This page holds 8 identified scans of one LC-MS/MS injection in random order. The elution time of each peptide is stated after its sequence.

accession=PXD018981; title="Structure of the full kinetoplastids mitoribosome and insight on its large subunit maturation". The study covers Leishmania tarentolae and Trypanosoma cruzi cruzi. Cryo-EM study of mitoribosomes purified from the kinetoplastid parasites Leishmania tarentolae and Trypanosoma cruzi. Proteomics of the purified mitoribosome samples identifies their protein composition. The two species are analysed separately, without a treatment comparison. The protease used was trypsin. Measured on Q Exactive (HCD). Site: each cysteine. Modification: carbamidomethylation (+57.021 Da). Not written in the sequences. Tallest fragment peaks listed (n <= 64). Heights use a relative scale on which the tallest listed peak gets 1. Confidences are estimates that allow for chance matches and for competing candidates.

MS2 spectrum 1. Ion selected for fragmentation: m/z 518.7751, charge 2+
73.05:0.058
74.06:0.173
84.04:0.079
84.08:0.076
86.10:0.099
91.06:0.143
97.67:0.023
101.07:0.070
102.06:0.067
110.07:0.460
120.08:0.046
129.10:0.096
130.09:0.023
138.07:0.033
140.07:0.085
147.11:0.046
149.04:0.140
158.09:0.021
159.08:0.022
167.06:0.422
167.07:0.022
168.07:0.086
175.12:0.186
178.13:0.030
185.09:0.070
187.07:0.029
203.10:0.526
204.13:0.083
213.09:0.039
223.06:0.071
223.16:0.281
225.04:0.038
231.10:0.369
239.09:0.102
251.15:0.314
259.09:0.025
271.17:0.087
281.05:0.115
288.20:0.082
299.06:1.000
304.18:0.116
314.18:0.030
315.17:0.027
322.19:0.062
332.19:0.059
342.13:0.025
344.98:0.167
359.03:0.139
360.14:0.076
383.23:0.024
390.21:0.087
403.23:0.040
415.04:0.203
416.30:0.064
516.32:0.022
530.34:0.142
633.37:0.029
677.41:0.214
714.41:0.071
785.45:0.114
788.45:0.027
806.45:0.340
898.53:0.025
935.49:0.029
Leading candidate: TEEFNKIR
Confidence in the match: 0.99
Other contenders: -
What each peak is:
* 74.06 = a1
* 84.04 = immonium E-18
* 84.08 = immonium K-17
* 86.10 = immonium L/I
* 102.06 = immonium E
* 120.08 = immonium F
* 158.09 = y1-17
* 175.12 = y1
* 203.10 = a2
* 213.09 = b2-18
* 231.10 = b2
* 288.20 = y2
* 342.13 = b3-18
* 360.14 = b3
* 390.21 = internal FNK
* 416.30 = y3
* 530.34 = y4
* 677.41 = y5
* 788.45 = y6-18
* 806.45 = y6
Likely also present: HLAPTLAQGK (2+, m/z 518.30): y1 147.11, y2 204.13, b2 251.15, b3 322.19, y3 332.19, y4 403.23, y5 516.32, b6 633.37, y7 714.41, y8 785.45, y9 898.53
Eluted at 38.8 min

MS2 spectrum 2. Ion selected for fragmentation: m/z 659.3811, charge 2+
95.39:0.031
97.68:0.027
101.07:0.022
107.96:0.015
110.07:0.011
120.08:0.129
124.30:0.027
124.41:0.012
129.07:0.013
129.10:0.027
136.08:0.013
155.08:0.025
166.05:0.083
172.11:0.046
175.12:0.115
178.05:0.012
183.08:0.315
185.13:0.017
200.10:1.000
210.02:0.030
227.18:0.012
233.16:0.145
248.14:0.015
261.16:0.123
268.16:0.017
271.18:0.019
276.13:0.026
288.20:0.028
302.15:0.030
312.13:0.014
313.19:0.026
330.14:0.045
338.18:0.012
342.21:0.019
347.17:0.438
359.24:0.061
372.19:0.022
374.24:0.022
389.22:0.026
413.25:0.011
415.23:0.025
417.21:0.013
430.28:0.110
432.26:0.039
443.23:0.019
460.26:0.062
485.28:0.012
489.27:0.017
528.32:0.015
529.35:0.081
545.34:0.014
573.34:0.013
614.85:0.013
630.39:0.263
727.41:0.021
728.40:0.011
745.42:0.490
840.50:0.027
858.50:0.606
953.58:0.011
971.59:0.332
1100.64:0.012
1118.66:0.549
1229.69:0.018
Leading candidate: AQFLLDTVAALR
Confidence in the match: 0.99
Other contenders: -
What each peak is:
* 101.07 = immonium Q
* 120.08 = immonium F
* 172.11 = a2
* 175.12 = y1
* 183.08 = b2-17
* 185.13 = internal AL
* 200.10 = b2
* 227.18 = internal LL
* 233.16 = internal FL-28
* 248.14 = internal QF-28
* 261.16 = internal FL
* 271.18 = y2-17
* 276.13 = internal QF
* 288.20 = y2
* 330.14 = b3-17
* 342.21 = y3-17
* 347.17 = b3
* 359.24 = y3
* 374.24 = internal FLL
* 389.22 = internal QFL
* 413.25 = y4-17
* 430.28 = y4
* 432.26 = a4
* 443.23 = b4-17
* 460.26 = b4
* 489.27 = internal FLLD
* 529.35 = y5
* 545.34 = a5
* 573.34 = b5
* 614.85 = y11-18^2
* 630.39 = y6
* 727.41 = y7-18
* 745.42 = y7
* 840.50 = y8-18
* 858.50 = y8
* 953.58 = y9-18
* 971.59 = y9
* 1100.64 = y10-18
* 1118.66 = y10
* 1229.69 = y11-17
Eluted at 132.9 min

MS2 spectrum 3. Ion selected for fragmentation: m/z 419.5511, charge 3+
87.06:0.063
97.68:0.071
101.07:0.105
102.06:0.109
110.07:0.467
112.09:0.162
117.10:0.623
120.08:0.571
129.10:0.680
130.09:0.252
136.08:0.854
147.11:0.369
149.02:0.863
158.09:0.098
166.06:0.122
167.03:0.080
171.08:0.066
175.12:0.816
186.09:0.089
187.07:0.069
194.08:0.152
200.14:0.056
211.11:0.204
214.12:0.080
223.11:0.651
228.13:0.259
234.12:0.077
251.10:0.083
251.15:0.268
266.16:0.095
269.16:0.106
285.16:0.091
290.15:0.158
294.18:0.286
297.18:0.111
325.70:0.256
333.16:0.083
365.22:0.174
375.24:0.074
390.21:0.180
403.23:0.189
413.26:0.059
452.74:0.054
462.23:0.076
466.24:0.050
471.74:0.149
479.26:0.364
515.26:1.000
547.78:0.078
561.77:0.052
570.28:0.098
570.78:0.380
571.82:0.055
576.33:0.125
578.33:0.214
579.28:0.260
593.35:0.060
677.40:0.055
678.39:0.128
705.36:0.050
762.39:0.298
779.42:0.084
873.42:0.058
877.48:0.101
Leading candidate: VQSYGEYVRR
Confidence in the match: 0.99
Other contenders: -
What each peak is:
* 101.07 = immonium Q
* 102.06 = immonium E
* 112.09 = immonium R-17
* 136.08 = immonium Y
* 158.09 = y1-17
* 175.12 = y1
* 200.14 = a2
* 211.11 = b2-17
* 228.13 = b2
* 297.18 = y4^2
* 390.21 = y6^2
* 413.26 = y3-17
* 471.74 = y7^2
* 515.26 = y8^2
* 570.28 = y9-18^2
* 570.78 = y9-17^2
* 576.33 = y4-17
* 579.28 = y9^2
* 593.35 = y4
* 705.36 = y5-17
* 762.39 = y6-17
* 779.42 = y6
Likely also present: LHKAEVVNAFK (3+, m/z 419.24): y1 147.11, b2 251.15, y2 294.18, y3 365.22, y4 479.26, y5 578.33, y6 677.40, b6 678.39, y8 877.48
Eluted at 51.9 min

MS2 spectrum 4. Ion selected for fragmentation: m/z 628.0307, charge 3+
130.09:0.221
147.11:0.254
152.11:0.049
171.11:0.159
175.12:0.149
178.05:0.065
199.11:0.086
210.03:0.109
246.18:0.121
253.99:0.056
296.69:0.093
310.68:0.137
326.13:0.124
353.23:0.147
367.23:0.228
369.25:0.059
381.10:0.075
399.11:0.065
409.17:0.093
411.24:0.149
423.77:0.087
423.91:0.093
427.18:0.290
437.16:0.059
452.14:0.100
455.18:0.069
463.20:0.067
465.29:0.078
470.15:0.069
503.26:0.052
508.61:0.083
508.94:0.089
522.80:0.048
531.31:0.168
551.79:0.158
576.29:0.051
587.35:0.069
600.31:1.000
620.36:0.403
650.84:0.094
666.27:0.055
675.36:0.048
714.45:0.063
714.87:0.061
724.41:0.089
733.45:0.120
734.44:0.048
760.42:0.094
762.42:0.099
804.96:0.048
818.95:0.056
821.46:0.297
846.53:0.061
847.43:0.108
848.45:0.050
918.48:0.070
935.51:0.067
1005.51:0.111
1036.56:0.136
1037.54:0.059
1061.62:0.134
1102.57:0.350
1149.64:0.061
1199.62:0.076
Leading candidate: VLRNHLLTNPHNNIVK
Confidence in the match: 0.99
Other contenders: -
What each peak is:
* 130.09 = y1-17
* 147.11 = y1
* 246.18 = y2
* 310.68 = b5^2
* 367.23 = b6^2
* 411.24 = y7^2
* 423.77 = b7^2
* 463.20 = internal NPHN
* 522.80 = b9-17^2
* 531.31 = b9^2
* 576.29 = internal PHNNI
* 587.35 = y5
* 620.36 = b5
* 675.36 = internal PHNNIV
* 724.41 = y6
* 733.45 = b6
* 762.42 = b13^2
* 818.95 = b14^2
* 821.46 = y7
* 846.53 = b7
* 918.48 = y8-17
* 935.51 = y8
* 1036.56 = y9
* 1061.62 = b9
* 1149.64 = y10
Eluted at 63.8 min

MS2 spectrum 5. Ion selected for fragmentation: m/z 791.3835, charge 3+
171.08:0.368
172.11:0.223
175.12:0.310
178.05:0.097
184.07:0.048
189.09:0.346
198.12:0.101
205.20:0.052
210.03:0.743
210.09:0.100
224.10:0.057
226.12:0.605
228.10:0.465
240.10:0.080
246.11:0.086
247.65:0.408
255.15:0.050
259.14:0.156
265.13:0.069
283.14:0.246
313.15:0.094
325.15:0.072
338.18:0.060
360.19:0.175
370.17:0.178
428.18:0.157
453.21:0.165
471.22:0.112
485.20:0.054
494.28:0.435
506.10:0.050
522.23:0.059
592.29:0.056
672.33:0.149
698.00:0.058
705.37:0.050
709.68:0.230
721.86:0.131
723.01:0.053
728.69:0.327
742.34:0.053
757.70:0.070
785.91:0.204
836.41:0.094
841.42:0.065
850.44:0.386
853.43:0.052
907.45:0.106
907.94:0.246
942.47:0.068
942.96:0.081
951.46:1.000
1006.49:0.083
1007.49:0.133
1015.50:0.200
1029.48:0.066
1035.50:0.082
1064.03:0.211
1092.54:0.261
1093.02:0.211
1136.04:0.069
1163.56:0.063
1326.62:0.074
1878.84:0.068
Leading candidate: TSGPQSDEKVYQQAMLDRYR
Confidence in the match: 0.99
Other contenders: -
What each peak is:
* 171.08 = b2-18
* 175.12 = y1
* 189.09 = b2
* 198.12 = internal PQ-28
* 226.12 = internal PQ
* 228.10 = b3-18
* 246.11 = b3
* 247.65 = y3^2
* 283.14 = internal GPQ
* 313.15 = internal PQS
* 325.15 = b4-18
* 338.18 = y2
* 370.17 = internal SGPQ
* 428.18 = internal PQSD
* 453.21 = b5-18
* 471.22 = b5
* 494.28 = y3
* 592.29 = y4-17
* 672.33 = y10^2
* 705.37 = y5-17
* 709.68 = y17^3
* 721.86 = y11^2
* 728.69 = y18^3
* 757.70 = y19^3
* 785.91 = y12^2
* 836.41 = y6-17
* 841.42 = y13-18^2
* 850.44 = y13^2
* 853.43 = y6
* 907.45 = y7-17
* 907.94 = y14^2
* 942.47 = y15-18^2
* 942.96 = y15-17^2
* 951.46 = y15^2
* 1006.49 = y16-18^2
* 1015.50 = y16^2
* 1029.48 = b10
* 1035.50 = y8-17
* 1064.03 = y17^2
* 1092.54 = y18^2
* 1136.04 = y19^2
* 1163.56 = y9-17
* 1326.62 = y10-17
* 1878.84 = b17
Eluted at 87.9 min

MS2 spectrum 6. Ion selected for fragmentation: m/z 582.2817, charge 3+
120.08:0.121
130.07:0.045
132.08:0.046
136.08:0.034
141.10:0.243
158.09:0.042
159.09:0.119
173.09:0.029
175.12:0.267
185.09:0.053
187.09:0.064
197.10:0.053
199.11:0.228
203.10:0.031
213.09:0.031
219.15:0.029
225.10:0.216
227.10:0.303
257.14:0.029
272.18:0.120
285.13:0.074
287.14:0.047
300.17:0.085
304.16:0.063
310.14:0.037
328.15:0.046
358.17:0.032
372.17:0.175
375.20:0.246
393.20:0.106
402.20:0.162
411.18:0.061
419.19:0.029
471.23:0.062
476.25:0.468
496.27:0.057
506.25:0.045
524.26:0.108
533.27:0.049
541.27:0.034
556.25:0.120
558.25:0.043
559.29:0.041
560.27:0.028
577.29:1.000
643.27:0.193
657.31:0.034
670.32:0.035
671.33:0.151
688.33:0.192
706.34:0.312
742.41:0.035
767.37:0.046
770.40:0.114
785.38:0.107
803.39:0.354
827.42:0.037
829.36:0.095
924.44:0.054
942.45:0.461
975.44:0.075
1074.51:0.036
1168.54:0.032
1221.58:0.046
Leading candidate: LWSHFVGDPETTAER
Confidence in the match: 0.99
Other contenders: -
What each peak is:
* 120.08 = immonium F
* 158.09 = y1-17
* 159.09 = immonium W
* 173.09 = internal TA
* 175.12 = y1
* 185.09 = internal DP-28
* 197.10 = internal SH-28
* 199.11 = internal PE-28
* 203.10 = internal TT
* 213.09 = internal DP
* 225.10 = internal SH
* 227.10 = internal PE
* 257.14 = internal HF-28
* 272.18 = a2
* 285.13 = internal HF
* 287.14 = y2-17
* 300.17 = b2
* 304.16 = y2
* 310.14 = internal PET-18
* 328.15 = internal PET
* 358.17 = y3-17
* 372.17 = internal SHF
* 375.20 = y3
* 393.20 = y7-18^2
* 402.20 = y7^2
* 411.18 = internal WSH
* 419.19 = internal FVGD
* 471.23 = internal SHFV
* 476.25 = y4
* 496.27 = a4
* 506.25 = b4-18
* 524.26 = b4
* 558.25 = internal WSHF
* 559.29 = y5-18
* 560.27 = y5-17
* 577.29 = y5
* 671.33 = b5
* 688.33 = y6-18
* 706.34 = y6
* 770.40 = b6
* 785.38 = y7-18
* 803.39 = y7
* 827.42 = b7
* 924.44 = b8-18
* 942.45 = b8
* 975.44 = y9
* 1074.51 = y10
* 1168.54 = b10
* 1221.58 = y11
Eluted at 91.2 min

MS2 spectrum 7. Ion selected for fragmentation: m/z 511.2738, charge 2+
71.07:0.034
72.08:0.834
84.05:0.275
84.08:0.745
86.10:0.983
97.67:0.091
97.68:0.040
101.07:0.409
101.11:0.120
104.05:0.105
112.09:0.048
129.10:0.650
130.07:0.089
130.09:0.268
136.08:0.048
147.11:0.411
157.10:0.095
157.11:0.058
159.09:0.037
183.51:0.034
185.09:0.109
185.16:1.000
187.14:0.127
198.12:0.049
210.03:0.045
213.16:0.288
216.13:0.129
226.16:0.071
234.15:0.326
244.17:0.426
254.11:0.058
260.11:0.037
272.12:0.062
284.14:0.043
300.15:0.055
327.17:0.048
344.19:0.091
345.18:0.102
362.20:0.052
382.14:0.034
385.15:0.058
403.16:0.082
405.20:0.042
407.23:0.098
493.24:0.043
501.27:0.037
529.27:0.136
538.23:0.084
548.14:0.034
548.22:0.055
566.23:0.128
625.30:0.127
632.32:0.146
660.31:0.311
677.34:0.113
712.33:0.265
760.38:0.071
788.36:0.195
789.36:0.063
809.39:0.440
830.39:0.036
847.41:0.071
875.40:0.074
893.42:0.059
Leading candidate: VLPSSMYPK
Confidence in the match: 0.99
Other contenders: -
What each peak is:
* 72.08 = immonium V
* 84.08 = immonium K-17
* 86.10 = immonium L/I
* 101.11 = immonium K
* 104.05 = immonium M
* 129.10 = y1-18
* 130.09 = y1-17
* 136.08 = immonium Y
* 147.11 = y1
* 157.10 = internal PS-28
* 185.09 = internal PS
* 185.16 = a2
* 213.16 = b2
* 226.16 = y2-18
* 244.17 = y2
* 254.11 = internal PSS-18
* 272.12 = internal PSS
* 382.14 = internal SMY
* 403.16 = internal PSSM
* 405.20 = y7^2
* 407.23 = y3
* 566.23 = internal PSSMY
* 625.30 = y5
* 712.33 = y6
* 760.38 = b7-18
* 809.39 = y7
Likely also present: RWWMQSK (2+, m/z 511.26): y2 234.15, y3 362.20, y4 493.24, b3 529.27, b4 660.31, b5 788.36, b6 875.40
Eluted at 70.6 min

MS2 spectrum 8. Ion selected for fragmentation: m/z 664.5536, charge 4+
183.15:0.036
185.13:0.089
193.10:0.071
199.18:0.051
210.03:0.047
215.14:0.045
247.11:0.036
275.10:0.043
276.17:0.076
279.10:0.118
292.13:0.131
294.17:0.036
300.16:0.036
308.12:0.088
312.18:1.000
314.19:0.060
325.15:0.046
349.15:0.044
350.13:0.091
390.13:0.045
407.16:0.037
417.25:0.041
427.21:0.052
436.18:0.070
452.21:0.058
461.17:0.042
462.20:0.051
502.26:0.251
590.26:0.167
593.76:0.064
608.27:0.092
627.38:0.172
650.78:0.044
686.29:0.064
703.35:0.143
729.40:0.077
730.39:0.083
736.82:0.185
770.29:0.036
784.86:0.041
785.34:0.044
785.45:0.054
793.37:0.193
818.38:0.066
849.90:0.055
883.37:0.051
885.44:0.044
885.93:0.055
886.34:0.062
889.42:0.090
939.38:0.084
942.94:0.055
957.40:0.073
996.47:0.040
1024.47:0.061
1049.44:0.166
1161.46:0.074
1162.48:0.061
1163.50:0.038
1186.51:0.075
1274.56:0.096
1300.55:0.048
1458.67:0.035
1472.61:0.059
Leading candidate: TASGYQYDAIITANHCADLYDHR
Confidence in the match: 0.99
Other contenders: -
What each peak is:
* 185.13 = internal AI
* 215.14 = internal IT
* 279.10 = internal YD
* 292.13 = internal YQ
* 294.17 = y2-18
* 300.16 = internal DAI
* 308.12 = internal SGY
* 312.18 = y2
* 349.15 = internal GYQ
* 350.13 = internal YDA
* 407.16 = internal QYD
* 427.21 = y3
* 436.18 = internal SGYQ
* 462.20 = b5-18
* 590.26 = y4
* 593.76 = y9^2
* 608.27 = b6
* 650.78 = y10^2
* 686.29 = y11^2
* 703.35 = y5
* 736.82 = y12^2
* 784.86 = y13-17^2
* 793.37 = y13^2
* 818.38 = y6
* 849.90 = y14^2
* 889.42 = y7
* 939.38 = b9-18
* 942.94 = y16^2
* 957.40 = b9
* 1024.47 = y17^2
* 1049.44 = y8
* 1163.50 = b21-18^2
* 1186.51 = y9
* 1300.55 = y10
Eluted at 104.6 min